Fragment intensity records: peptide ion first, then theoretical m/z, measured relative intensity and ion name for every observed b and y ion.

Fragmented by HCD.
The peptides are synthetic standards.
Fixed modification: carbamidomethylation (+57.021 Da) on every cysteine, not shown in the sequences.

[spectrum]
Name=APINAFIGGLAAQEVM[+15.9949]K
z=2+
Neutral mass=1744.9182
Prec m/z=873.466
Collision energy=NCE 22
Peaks
147.113,5 = y1
169.097,8 = b2
282.181,9 = b3
294.148,19 = y2
393.217,11 = y3
396.224,22 = b4
467.261,35 = b5
522.259,14 = y4
614.330,39 = b6
640.339,1 = y12^2
650.318,12 = y5
721.355,21 = y6
727.414,56 = b7
732.879,5 = y14^2
784.435,15 = b8
789.421,5 = y15^2
792.392,26 = y7
837.948,16 = y16^2
841.457,100 = b9
905.476,8 = y8
954.541,15 = b10
962.498,25 = y9
1019.519,91 = y10
1025.578,11 = b11
1096.615,6 = b12
1132.603,36 = y11
1224.674,5 = b13
1279.672,28 = y12
1350.709,11 = y13
1353.716,4 = b14
1452.785,6 = b15
1464.752,11 = y14
1577.836,3 = y15
1599.820,2 = b16

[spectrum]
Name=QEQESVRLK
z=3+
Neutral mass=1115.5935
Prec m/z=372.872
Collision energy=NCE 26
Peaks
147.113,96 = y1
258.108,10 = b2
258.187,10 = y4^2
260.197,11 = y2
301.703,100 = y5^2
366.224,37 = y6^2
416.298,73 = y3
430.253,11 = y7^2
485.751,50 = b8^2
515.366,51 = y4
602.398,70 = y5
731.441,24 = y6

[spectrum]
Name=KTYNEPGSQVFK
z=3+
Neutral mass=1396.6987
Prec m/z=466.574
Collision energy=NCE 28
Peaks
147.113,18 = y1
230.150,6 = b2
294.181,26 = y2
318.653,3 = b5^2
381.711,92 = y7^2
393.213,7 = b3
393.250,10 = y3
507.256,24 = b4
521.308,11 = y4
608.340,24 = y5
636.299,44 = b5
665.362,71 = y6
762.414,100 = y7
790.373,4 = b7
1005.464,2 = b9

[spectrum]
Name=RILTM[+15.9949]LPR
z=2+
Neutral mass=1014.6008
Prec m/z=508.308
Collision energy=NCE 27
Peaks
175.119,32 = y1
272.172,29 = y2
383.277,6 = b3
631.360,28 = b5
633.339,13 = y5
744.444,100 = b6
746.423,27 = y6
841.496,12 = b7
859.507,74 = y7

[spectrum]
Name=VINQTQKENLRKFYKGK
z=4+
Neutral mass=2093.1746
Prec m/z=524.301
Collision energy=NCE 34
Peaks
147.113,26 = y1
204.134,27 = y2
213.160,14 = b2
327.203,2 = b3
332.229,7 = y3
428.247,1 = y10^3
463.782,2 = y7^2
495.293,4 = y4
520.324,1 = y8^2
547.314,6 = y13^3
577.346,6 = y9^2
588.325,2 = b14^3
590.000,8 = y14^3
628.015,100 = y15^3
641.867,16 = y10^2
642.361,13 = y5
665.709,52 = y16^3
705.914,17 = y11^2
769.944,15 = y12^2
770.456,13 = y6
812.462,8 = b7
820.468,43 = y13^2
884.497,10 = y14^2
941.505,7 = b8
941.518,7 = y15^2
1282.727,2 = y10

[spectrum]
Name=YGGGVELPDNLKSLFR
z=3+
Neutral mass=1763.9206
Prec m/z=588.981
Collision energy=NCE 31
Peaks
175.119,6 = y1
221.092,28 = b2
278.114,9 = b3
322.187,3 = y2
335.135,13 = b4
434.203,5 = b5
435.271,3 = y3
439.266,6 = y7^2
496.780,7 = y8^2
522.303,21 = y4
545.306,100 = y9^2
563.246,1 = b6
601.848,35 = y10^2
650.398,16 = y5
666.370,30 = y11^2
676.330,1 = b7
715.904,6 = y12^2
744.414,9 = y13^2
763.482,5 = y6
772.925,15 = y14^2
801.436,30 = y15^2
877.525,9 = y7
992.552,7 = y8
1089.605,74 = y9
1202.689,8 = y10
1331.732,5 = y11